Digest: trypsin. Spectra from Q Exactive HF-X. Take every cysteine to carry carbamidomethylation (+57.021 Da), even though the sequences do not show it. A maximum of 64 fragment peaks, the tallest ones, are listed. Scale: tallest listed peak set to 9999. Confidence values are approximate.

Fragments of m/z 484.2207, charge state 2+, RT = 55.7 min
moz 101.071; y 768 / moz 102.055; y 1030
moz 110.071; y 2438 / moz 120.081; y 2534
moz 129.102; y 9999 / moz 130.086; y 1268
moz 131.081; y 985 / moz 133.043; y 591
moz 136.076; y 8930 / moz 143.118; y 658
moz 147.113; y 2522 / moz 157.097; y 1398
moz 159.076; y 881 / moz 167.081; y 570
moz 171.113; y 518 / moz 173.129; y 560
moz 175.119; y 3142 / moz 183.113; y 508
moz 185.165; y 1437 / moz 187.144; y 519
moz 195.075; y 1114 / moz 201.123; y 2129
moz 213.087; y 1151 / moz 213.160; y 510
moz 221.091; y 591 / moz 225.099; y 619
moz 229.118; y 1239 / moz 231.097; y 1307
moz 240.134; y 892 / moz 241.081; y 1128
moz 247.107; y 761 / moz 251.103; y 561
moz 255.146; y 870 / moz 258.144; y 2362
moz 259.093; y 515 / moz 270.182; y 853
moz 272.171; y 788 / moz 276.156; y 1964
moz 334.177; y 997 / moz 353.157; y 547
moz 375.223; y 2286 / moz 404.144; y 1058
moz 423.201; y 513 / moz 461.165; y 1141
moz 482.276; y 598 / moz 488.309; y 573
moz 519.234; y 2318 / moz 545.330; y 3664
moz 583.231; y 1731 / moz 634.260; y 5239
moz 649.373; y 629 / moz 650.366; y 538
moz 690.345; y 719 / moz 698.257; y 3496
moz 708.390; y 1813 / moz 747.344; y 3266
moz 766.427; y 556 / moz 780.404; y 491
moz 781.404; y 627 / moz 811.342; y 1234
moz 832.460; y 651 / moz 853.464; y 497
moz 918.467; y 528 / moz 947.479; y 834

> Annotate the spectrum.
129.102 [a2], 634.260 [y5-CH4SO], 698.257 [y5], 747.344 [y6-CH4SO], 175.119 [y1], 519.234 [y4-CH4SO], 583.231 [y4], 157.097 [b2], 811.342 [y6], 270.182 [b3], 133.043 [C(cam) immonium], 423.201 [y3]

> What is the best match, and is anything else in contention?
GVIDCTM[+15.9949]R [0.99]

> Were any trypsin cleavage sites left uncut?
No missed cleavages.

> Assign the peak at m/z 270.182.
Assignment for m/z 270.182: b3, i.e. the first 3 residues (GVI), charge 1+.

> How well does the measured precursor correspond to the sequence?
Referenced to the computed m/z of 484.2204, the error is +0.6 ppm.

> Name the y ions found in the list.
y1, y3, y4, y5 and y6.